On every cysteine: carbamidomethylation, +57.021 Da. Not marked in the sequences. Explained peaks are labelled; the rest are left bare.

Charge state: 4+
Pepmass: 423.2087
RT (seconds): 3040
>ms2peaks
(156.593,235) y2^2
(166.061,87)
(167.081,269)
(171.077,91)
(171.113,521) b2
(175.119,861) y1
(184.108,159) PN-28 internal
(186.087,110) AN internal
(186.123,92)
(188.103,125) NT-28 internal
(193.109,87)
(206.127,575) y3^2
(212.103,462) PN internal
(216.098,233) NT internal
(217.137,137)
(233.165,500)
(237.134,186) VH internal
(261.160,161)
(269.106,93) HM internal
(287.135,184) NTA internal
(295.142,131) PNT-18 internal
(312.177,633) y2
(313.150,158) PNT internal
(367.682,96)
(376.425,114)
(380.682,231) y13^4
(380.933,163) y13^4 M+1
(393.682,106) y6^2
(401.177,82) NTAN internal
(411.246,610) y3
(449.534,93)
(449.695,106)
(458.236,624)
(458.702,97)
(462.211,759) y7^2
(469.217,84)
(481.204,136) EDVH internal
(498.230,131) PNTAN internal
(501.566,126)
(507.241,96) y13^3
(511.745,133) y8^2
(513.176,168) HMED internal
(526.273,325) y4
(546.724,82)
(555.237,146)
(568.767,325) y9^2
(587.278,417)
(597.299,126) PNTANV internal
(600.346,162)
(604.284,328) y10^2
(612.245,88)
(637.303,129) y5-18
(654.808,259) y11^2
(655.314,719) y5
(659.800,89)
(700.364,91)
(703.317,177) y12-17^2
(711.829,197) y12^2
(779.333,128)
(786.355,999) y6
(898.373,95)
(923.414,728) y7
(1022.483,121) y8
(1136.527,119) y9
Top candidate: VAPNTANVHMEDVHR
Est. probability: 99%
Mass error: +0.2 ppm
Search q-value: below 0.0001
Observed mass: 1688.806 Da
Residues the ladder does not order: V1-A2

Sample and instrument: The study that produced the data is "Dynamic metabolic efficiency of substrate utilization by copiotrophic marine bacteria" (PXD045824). Species in the dataset: Alteromonas macleodii and Ruegeria pomeroyi DSS-3. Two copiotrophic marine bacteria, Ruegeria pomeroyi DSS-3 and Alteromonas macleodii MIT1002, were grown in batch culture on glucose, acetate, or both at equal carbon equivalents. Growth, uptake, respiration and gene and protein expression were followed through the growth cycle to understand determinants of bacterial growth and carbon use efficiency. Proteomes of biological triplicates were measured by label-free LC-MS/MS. Recorded for this sample: strain: DSS-3; material: cells; medium: acetate. Proteolytic enzyme: trypsin. Mass spectrometer used: Orbitrap Fusion.